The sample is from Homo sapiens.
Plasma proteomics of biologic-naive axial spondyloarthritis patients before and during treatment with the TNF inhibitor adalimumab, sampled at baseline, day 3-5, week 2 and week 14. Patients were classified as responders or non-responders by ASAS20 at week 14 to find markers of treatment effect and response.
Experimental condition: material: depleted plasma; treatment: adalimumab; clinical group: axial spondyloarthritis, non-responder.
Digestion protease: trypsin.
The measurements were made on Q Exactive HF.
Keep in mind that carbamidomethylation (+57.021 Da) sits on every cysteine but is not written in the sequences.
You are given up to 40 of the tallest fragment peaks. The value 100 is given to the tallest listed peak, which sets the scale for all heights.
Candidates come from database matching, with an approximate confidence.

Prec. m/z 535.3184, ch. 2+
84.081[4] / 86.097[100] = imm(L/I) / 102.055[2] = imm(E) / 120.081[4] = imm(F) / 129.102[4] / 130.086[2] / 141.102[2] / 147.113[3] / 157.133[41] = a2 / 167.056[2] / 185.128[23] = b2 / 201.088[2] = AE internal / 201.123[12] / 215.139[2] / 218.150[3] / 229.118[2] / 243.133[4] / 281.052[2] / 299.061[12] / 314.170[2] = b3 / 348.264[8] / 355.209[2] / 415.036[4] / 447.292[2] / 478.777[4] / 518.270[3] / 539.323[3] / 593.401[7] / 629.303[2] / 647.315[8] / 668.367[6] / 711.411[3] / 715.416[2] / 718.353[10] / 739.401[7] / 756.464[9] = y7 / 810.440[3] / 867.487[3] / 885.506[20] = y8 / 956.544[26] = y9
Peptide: LAEGFPLPLL - tentative, 50%